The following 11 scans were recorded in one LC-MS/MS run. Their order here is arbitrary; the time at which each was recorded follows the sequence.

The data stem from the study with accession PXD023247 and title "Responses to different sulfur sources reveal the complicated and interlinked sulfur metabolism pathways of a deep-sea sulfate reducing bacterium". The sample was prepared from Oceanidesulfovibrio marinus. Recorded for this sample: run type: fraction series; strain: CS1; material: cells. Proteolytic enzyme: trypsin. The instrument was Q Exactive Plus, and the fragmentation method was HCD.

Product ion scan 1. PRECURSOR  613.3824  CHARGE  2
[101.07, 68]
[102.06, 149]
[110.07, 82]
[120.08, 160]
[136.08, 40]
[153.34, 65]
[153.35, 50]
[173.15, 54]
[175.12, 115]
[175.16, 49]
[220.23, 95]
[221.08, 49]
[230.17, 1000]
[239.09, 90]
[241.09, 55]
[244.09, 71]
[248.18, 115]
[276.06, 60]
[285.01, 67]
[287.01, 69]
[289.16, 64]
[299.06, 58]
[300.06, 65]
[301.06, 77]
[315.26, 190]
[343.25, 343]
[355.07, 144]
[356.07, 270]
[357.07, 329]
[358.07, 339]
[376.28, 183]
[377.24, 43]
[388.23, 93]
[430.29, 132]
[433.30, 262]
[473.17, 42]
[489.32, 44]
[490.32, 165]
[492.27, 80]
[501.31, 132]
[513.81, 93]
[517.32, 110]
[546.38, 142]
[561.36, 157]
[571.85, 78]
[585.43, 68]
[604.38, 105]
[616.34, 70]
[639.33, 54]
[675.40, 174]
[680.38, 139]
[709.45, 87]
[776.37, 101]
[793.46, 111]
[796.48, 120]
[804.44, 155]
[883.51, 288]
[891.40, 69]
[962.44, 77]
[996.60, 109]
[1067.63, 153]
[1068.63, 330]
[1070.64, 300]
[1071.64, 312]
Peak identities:
376.28 → y1 +K[TMT6plex]
433.30 → y2 +G
546.38 → y3 +L
709.45 → y4 +Y
796.48 → y5 +S
883.51 → y6 +S
343.25 → b1 +[TMT6plex]-L
430.29 → b2 +S
517.32 → b3 +S
680.38 → b4 +Y
793.46 → b5 +L
315.26 → a1
489.32 → a3
604.38 → p-H2O++
136.08 → imm(Y)
230.17 → whole tag
Assignment: [TMT6plex]-LSSYLGK[TMT6plex], secure, 99%
RT (min): 35.8

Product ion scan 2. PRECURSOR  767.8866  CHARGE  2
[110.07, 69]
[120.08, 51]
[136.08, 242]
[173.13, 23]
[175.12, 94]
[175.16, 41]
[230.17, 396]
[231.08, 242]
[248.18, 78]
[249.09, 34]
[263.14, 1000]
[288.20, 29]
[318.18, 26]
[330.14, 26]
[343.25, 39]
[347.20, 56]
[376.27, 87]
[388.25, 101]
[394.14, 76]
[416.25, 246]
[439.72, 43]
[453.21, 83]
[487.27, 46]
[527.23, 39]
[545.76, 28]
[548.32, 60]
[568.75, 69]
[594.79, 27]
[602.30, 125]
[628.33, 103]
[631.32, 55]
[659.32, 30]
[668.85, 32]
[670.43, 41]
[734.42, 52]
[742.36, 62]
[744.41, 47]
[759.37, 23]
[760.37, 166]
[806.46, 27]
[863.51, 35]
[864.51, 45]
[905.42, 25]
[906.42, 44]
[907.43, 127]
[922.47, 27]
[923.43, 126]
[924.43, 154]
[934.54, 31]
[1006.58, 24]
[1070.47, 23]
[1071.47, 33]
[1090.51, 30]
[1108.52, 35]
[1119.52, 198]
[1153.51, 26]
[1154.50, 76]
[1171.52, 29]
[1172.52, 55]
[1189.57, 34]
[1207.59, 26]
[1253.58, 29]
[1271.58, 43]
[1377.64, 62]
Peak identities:
175.12 → y1 +R
347.20 → y3 +AT
760.37 → y6 +FHE
907.43 → y7 +F
1119.52 → y9 +PD
416.25 → b1 +[TMT6plex]-W
628.33 → b3 +PD
922.47 → b5 +FF
594.79 → b7++ +HE
742.36 → y6-H2O
388.25 → a1
759.37 → p-NH3++
110.07 → imm(H)
120.08 → imm(F)
230.17 → whole tag
Assignment: [TMT6plex]-WPDFFHEATR, secure, 99%
RT (min): 43.8

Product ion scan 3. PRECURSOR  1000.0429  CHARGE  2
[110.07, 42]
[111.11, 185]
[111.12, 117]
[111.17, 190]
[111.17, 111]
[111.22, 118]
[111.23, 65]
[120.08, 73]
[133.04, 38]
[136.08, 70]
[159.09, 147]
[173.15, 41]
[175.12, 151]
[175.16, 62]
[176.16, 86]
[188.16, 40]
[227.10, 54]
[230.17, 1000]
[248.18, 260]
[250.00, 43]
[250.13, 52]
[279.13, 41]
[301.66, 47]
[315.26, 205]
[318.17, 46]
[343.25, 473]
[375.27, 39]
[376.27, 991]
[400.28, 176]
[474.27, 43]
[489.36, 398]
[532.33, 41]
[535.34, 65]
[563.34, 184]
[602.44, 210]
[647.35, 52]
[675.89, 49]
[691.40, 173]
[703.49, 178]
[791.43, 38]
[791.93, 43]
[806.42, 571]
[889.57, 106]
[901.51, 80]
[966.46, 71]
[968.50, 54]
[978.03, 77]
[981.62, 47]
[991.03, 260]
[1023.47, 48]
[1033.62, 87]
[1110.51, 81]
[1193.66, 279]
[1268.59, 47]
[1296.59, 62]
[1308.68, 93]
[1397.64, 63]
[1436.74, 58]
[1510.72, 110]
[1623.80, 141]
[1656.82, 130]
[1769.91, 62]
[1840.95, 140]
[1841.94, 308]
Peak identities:
376.27 → y1 +K[TMT6plex]
489.36 → y2 +L
602.44 → y3 +L
703.49 → y4 +T
889.57 → y5 +W
1033.62 → y7 +GS
1193.66 → y8 +C[Carbamidomethyl]
1308.68 → y9 +D
1436.74 → y10 +Q
1656.82 → y12 +GY
343.25 → b1 +[TMT6plex]-L
400.28 → b2 +G
563.34 → b3 +Y
691.40 → b4 +Q
806.42 → b5 +D
966.46 → b6 +C[Carbamidomethyl]
1023.47 → b7 +G
1110.51 → b8 +S
1296.59 → b9 +W
1397.64 → b10 +T
1510.72 → b11 +L
1623.80 → b12 +L
315.26 → a1
535.34 → a3
1268.59 → a9
991.03 → p-H2O++
133.04 → imm(C(cam))
136.08 → imm(Y)
159.09 → imm(W)
230.17 → whole tag
Assignment: [TMT6plex]-LGYQDC[Carbamidomethyl]GSWTLLK[TMT6plex], secure, 99%
RT (min): 48.9

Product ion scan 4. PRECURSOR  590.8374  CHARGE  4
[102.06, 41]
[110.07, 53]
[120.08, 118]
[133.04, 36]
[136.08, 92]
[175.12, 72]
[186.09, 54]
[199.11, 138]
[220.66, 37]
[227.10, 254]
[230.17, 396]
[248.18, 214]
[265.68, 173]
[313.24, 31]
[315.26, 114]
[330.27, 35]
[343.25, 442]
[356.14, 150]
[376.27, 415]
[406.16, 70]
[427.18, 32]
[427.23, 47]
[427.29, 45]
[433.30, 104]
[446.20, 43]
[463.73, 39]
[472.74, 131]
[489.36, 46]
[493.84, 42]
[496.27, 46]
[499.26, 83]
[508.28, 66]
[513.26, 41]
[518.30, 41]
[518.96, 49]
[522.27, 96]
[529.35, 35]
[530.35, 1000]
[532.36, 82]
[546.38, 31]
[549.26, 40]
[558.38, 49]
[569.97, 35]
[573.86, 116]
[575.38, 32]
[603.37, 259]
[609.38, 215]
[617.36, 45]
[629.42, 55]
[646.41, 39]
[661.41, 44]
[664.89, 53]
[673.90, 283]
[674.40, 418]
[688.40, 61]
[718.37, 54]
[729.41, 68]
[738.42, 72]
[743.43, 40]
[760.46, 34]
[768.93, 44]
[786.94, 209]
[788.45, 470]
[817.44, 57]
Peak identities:
376.27 → y1 +K[TMT6plex]
433.30 → y2 +G
530.35 → y3 +P
265.68 → y3++
629.42 → y4 +V
493.84 → y5++ +K[TMT6plex]
573.86 → y6++ +C[Carbamidomethyl]
609.38 → y7++ +A
673.90 → y8++ +E
738.42 → y9++ +E
786.94 → y10++ +P
343.25 → b1 +[TMT6plex]-I
603.37 → b3 +PY
674.40 → b4 +A
788.45 → b5 +N
664.89 → y8-H2O++
729.41 → y9-H2O++
315.26 → a1
575.38 → a3
646.41 → a4
760.46 → a5
186.09 → AN internal
199.11 → PE-CO internal
227.10 → PE internal
356.14 → PEE internal
427.18 → PEEA internal
446.20 → PYAN internal
518.30 → C[Carbamidomethyl]K[TMT6plex] internal
617.36 → C[Carbamidomethyl]K[TMT6plex]V internal
688.40 → AC[Carbamidomethyl]K[TMT6plex]V internal
718.37 → EAC[Carbamidomethyl]K[TMT6plex] internal
102.06 → imm(E)
133.04 → imm(C(cam))
136.08 → imm(Y)
230.17 → whole tag
Assignment: [TMT6plex]-IPYANPEEAC[Carbamidomethyl]K[TMT6plex]VPGK[TMT6plex], secure, 99%
RT (min): 34.2

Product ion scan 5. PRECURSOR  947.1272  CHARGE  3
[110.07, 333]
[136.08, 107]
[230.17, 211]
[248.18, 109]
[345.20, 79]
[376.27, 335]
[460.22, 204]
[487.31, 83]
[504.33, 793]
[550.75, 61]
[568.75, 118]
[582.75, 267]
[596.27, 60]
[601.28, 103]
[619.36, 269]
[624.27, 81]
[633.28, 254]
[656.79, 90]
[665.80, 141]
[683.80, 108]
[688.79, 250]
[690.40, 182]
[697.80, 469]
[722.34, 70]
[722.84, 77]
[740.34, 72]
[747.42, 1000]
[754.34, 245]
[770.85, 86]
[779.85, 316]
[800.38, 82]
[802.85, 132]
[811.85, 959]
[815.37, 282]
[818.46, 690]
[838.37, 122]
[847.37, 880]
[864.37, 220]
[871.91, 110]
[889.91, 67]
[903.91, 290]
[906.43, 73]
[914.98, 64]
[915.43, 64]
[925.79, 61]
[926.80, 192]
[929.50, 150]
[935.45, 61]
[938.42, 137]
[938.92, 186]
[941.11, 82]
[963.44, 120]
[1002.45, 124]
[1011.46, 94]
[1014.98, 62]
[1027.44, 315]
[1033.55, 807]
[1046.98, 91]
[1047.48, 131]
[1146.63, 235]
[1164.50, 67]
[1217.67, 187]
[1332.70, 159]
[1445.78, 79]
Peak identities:
376.27 → y1 +K[TMT6plex]
504.33 → y2 +Q
619.36 → y3 +D
690.40 → y4 +A
747.42 → y5 +G
818.46 → y6 +A
1033.55 → y8 +SQ
1146.63 → y9 +L
1217.67 → y10 +A
1332.70 → y11 +D
1445.78 → y12 +L
345.20 → b1 +[TMT6plex]-D
460.22 → b2 +D
864.37 → b5 +M[Oxidation]WA
1027.44 → b6 +Y
1164.50 → b7 +H
582.75 → b7++
633.28 → b8++ +T
697.80 → b9++ +E
754.34 → b10++ +L
811.85 → b11++ +D
847.37 → b12++ +A
903.91 → b13++ +L
1011.46 → b15++ +SQ
1046.98 → b16++ +A
487.31 → y2-NH3
929.50 → y7-NH3
800.38 → b5-CH4SO
963.44 → b6-CH4SO
624.27 → b8-H2O++
688.79 → b9-H2O++
802.85 → b11-H2O++
838.37 → b12-H2O++
938.42 → b14-H2O++
1002.45 → b15-H2O++
925.79 → p-CH4SO+++
941.11 → p-H2O+++
110.07 → imm(H)
136.08 → imm(Y)
230.17 → whole tag
938.92 → b14-H2O++ 13C
1047.48 → b16++ 13C
Assignment: [TMT6plex]-DDM[Oxidation]WAYHTELDALSQAGADQK[TMT6plex], secure, 99%
RT (min): 40.3

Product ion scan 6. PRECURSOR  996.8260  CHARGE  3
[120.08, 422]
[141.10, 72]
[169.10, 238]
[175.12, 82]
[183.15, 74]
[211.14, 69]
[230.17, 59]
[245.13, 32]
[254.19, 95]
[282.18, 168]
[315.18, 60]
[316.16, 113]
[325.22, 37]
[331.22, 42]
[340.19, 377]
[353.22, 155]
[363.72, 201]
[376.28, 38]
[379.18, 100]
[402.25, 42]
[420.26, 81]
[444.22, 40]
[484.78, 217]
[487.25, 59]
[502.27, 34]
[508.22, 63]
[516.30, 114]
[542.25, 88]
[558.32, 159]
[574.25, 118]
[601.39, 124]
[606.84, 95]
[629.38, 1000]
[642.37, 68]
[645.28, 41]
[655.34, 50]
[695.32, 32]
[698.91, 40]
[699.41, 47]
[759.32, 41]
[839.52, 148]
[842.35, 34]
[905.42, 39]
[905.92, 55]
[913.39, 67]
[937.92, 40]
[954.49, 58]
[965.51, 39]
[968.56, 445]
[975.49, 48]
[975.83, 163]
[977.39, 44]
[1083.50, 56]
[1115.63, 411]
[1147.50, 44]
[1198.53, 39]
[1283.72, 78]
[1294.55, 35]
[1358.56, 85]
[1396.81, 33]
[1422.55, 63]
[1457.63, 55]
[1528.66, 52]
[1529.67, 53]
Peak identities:
175.12 → y1 +R
379.18 → y3 +GM[Oxidation]
508.22 → y4 +E
645.28 → y5 +H
759.32 → y6 +N
977.39 → y8 +AM[Oxidation]
1147.50 → y10 +GL
574.25 → y10++
1422.55 → y12 +C[Carbamidomethyl]D
331.22 → b1 +[TMT6plex]-T
402.25 → b2 +A
516.30 → b4 +GG
629.38 → b5 +I
839.52 → b7 +PI
968.56 → b8 +E
1115.63 → b9 +F
1283.72 → b11 +PA
1396.81 → b12 +I
315.18 → y3-CH4SO
444.22 → y4-CH4SO
695.32 → y6-CH4SO
842.35 → y7-CH4SO
913.39 → y8-CH4SO
1083.50 → y10-CH4SO
542.25 → y10-CH4SO++
1198.53 → y11-CH4SO
1358.56 → y12-CH4SO
1457.63 → y13-CH4SO
1528.66 → y14-CH4SO
601.39 → a5
975.49 → p-CH4SO+++
141.10 → PA-CO internal
169.10 → PA internal
183.15 → IP-CO internal
211.14 → IP internal
245.13 → FP internal
282.18 → PAI internal
316.16 → FPA internal
340.19 → PIE internal
353.22 → PAIA internal
487.25 → PIEF internal
655.34 → PIEFPA internal
120.08 → imm(F)
230.17 → whole tag
975.83 → p-CH4SO+++ 13C
1529.67 → y14-CH4SO 13C
Assignment: [TMT6plex]-TAGGIPIEFPAIAVC[Carbamidomethyl]DGLAM[Oxidation]NHEGM[Oxidation]R, secure, 99%
RT (min): 51.8

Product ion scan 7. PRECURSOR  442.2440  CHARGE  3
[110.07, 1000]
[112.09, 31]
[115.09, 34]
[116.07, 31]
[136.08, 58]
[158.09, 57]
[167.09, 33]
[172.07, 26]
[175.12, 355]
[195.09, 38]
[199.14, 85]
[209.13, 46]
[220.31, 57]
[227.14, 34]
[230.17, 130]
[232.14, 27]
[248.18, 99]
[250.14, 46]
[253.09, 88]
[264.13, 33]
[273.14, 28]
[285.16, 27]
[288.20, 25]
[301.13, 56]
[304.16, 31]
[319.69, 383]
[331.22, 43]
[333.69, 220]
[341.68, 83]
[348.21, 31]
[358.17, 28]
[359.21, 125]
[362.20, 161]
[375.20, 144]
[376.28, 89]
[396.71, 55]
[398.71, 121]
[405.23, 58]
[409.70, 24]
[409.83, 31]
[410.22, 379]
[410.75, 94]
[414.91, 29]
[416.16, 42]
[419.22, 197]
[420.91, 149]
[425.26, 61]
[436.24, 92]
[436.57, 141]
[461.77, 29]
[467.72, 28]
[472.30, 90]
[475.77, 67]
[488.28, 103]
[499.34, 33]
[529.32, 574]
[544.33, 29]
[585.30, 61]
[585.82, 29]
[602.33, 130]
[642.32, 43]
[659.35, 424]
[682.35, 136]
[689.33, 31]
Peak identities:
175.12 → y1 +R
304.16 → y2 +E
375.20 → y3 +A
488.28 → y4 +L
602.33 → y5 +N
659.35 → y6 +G
398.71 → y7++ +H
359.21 → b1 +[TMT6plex]-E
472.30 → b2 +I
529.32 → b3 +G
333.69 → b4++ +H
362.20 → b5++ +G
419.22 → b6++ +N
475.77 → b7++ +L
158.09 → y1-NH3
358.17 → y3-NH3
585.30 → y5-NH3
642.32 → y6-NH3
410.22 → b6-H2O++
331.22 → a1
436.24 → p-H2O+++
436.57 → p-NH3+++
167.09 → GH-CO internal
172.07 → GN internal
195.09 → GH internal
285.16 → GNL internal
110.07 → imm(H)
112.09 → imm(R-NH3)
230.17 → whole tag
Assignment: [TMT6plex]-EIGHGNLAER, secure, 99%
RT (min): 12.5

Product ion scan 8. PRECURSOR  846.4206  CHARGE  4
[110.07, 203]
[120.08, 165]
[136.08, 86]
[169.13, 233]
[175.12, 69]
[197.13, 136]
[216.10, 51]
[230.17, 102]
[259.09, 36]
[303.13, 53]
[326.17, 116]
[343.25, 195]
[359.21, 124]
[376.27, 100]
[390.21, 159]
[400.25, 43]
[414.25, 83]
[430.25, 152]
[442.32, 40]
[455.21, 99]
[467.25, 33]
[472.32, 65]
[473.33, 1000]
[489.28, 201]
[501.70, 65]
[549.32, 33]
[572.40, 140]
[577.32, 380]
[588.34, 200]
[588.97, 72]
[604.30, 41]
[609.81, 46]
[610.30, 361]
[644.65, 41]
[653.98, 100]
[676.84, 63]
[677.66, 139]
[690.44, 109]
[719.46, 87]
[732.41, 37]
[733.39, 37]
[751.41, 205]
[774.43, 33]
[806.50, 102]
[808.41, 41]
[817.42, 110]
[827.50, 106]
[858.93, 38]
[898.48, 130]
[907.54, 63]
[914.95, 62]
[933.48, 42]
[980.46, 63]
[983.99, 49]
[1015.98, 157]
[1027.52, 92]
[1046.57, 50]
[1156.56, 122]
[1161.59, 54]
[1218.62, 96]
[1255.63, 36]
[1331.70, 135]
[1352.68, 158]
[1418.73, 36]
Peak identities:
175.12 → y1 +R
390.21 → y3 +SQ
489.28 → y4 +V
588.34 → y5 +V
751.41 → y6 +Y
898.48 → y7 +F
1027.52 → y8 +E
1156.56 → y9 +E
1255.63 → y10 +V
1352.68 → y11 +P
676.84 → y11++
343.25 → b1 +[TMT6plex]-L
442.32 → b2 +V
690.44 → b4 +FT
827.50 → b5 +H
414.25 → b5++
733.39 → b11++
914.95 → b14++ +TM[Oxidation]D
610.30 → b14+++
980.46 → b15++ +M
653.98 → b15+++
1015.98 → b16++ +A
677.66 → b16+++
169.13 → PV-CO internal
197.13 → PV internal
216.10 → SQ internal
259.09 → EE internal
326.17 → PVE internal
455.21 → PVEE internal
110.07 → imm(H)
120.08 → imm(F)
136.08 → imm(Y)
230.17 → whole tag
Assignment: [TMT6plex]-LVFTHPFEAGHTM[Oxidation]DMAPVEEFYVVSQR, probable, 90%; else [TMT6plex]-LVFTHPFEAGHTMDM[Oxidation]APVEEFYVVSQR, outside chance, 5%
The site of the modification is ambiguous.
RT (min): 49.5

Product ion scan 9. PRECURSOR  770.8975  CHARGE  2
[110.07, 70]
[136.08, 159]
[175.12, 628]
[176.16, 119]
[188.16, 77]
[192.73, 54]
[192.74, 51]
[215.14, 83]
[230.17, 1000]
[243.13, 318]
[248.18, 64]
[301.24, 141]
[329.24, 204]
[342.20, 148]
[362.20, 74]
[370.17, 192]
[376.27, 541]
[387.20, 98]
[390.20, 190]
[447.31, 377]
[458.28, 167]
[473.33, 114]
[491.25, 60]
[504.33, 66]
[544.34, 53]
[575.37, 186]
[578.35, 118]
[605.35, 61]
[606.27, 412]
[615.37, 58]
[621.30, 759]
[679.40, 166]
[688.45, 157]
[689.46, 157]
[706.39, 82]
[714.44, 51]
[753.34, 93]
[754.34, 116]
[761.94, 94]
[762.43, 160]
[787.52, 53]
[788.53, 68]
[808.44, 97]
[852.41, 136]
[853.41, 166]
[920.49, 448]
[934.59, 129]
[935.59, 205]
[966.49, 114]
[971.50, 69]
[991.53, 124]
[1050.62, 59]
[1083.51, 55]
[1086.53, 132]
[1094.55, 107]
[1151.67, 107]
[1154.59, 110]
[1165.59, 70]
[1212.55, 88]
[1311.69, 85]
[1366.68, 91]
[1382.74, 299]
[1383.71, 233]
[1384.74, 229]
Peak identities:
175.12 → y1 +R
387.20 → y3 +PD
621.30 → y5 +AY
1083.51 → y9
1212.55 → y10 +E
329.24 → b1 +[TMT6plex]-V
458.28 → b2 +E
605.35 → b3 +F
706.39 → b4 +T
920.49 → b6 +VD
991.53 → b7 +A
1154.59 → b8 +Y
1366.68 → b10 +PD
370.17 → y3-NH3
301.24 → a1
136.08 → imm(Y)
230.17 → whole tag
Assignment: [TMT6plex]-VEFTVDAYPDR, secure, 99%
RT (min): 36.8

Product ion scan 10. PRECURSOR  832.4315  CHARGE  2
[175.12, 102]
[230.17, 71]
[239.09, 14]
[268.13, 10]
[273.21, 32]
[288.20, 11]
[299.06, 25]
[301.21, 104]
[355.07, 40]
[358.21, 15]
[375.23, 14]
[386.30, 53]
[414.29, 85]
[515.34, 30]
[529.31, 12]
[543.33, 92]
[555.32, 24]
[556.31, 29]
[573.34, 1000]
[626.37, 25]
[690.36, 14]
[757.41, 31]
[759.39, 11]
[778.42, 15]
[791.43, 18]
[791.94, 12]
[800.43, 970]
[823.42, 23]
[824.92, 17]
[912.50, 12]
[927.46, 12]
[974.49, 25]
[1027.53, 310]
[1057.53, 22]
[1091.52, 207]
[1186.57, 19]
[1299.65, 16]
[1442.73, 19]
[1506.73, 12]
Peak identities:
175.12 → y1 +R
288.20 → y2 +I
375.23 → y3 +S
573.34 → y5 +PT
759.39 → y7 +AD
974.49 → y10 +GGT
301.21 → b1 +[TMT6plex]-A
414.29 → b2 +I
543.33 → b3 +E
690.36 → b4 +M[Oxidation]
1091.52 → b9
358.21 → y3-NH3
555.32 → y5-H2O
556.31 → y5-NH3
1057.53 → y11-CH4SO
1186.57 → y12-CH4SO
1299.65 → y13-CH4SO
626.37 → b4-CH4SO
912.50 → b8-CH4SO
1027.53 → b9-CH4SO
273.21 → a1
386.30 → a2
515.34 → a3
800.43 → p-CH4SO++
823.42 → p-H2O++
230.17 → whole tag
Assignment: [TMT6plex]-AIEM[Oxidation]GGTADPTSIR, secure, 99%
RT (min): 22.1

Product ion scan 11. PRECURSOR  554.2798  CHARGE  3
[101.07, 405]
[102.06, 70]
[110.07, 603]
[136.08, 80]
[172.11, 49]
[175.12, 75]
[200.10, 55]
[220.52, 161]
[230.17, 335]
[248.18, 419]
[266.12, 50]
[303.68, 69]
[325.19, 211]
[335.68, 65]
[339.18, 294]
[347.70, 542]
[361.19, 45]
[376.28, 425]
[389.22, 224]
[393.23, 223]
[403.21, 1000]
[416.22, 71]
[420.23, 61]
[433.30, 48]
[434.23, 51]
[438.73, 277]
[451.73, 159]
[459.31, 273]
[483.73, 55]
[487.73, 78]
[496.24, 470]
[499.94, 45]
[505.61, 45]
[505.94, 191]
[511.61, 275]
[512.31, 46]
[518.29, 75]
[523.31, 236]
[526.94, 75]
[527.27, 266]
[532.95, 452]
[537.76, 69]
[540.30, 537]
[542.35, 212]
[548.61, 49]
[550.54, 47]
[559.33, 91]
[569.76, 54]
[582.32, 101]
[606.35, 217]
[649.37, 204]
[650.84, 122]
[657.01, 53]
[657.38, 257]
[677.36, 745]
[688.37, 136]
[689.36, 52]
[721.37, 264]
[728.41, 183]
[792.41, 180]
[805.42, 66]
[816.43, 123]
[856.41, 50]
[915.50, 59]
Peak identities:
376.28 → y1 +K[TMT6plex]
523.31 → y2 +M[Oxidation]
335.68 → y3++ +M[Oxidation]
856.41 → y5 +AD
393.23 → b1 +[TMT6plex]-Y
540.30 → b2 +F
677.36 → b3 +H
339.18 → b3++
805.42 → b4 +Q
403.21 → b4++
438.73 → b5++ +A
496.24 → b6++ +D
569.76 → b7++ +M[Oxidation]
459.31 → y2-CH4SO
606.35 → y3-CH4SO
303.68 → y3-CH4SO++
721.37 → y4-CH4SO
792.41 → y5-CH4SO
483.73 → y6-H2O++
487.73 → b6-NH3++
512.31 → a2
649.37 → a3
532.95 → p-CH4SO+++
548.61 → p-NH3+++
172.11 → QA-CO internal
200.10 → QA internal
266.12 → HQ internal
101.07 → imm(Q)
110.07 → imm(H)
136.08 → imm(Y)
230.17 → whole tag
Assignment: [TMT6plex]-YFHQADM[Oxidation]M[Oxidation]K[TMT6plex], secure, 99%
RT (min): 17.4